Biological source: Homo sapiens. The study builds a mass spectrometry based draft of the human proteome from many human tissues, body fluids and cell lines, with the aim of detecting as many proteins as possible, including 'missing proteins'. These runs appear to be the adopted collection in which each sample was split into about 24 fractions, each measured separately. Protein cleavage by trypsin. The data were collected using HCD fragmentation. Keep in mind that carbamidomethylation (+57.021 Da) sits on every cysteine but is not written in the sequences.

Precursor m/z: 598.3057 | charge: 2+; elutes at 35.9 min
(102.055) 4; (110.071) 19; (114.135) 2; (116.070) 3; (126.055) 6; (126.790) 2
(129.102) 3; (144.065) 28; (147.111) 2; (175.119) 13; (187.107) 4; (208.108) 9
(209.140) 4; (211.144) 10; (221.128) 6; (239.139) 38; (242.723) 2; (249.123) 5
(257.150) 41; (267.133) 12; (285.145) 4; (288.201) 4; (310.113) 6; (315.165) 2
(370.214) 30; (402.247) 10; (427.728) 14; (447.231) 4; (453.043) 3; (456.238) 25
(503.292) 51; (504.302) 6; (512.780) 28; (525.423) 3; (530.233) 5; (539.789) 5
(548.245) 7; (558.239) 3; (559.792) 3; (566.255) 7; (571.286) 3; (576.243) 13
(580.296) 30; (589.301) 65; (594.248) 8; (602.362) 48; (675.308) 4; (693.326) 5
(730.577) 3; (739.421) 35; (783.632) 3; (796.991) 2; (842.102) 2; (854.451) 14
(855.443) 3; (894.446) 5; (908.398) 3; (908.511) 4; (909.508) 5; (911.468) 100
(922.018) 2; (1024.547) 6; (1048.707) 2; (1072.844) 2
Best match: [Acetyl]-ELGDHVTNLR, 0.99
Modified residues: acetylation on the N-terminus
Molecular formula: C50H82N16O18
Precursor mass error: -2.1 ppm
Taxon: Homo sapiens
Measured neutral mass: 1194.597 Da
What each peak is:
E immonium	102.055
H immonium	110.071
a1	144.065
y1	175.119
a2	257.150
b2-H2O	267.133
b2	285.145
y2	288.201
internal GDH	310.113
internal VTN	315.165
y6 2+	370.214
y3	402.247
y7 2+	427.728
y8-H2O 2+	447.231
y8 2+	456.238
y4	503.292
y9 2+	512.780
a5	566.255
b5-H2O	576.243
precursor-H2O 2+	589.301
b5	594.248
y5	602.362
b6-H2O	675.308
b6	693.326
y6	739.421
y7	854.451
y8-NH3	894.446
b8	908.398
y8	911.468
y9	1024.547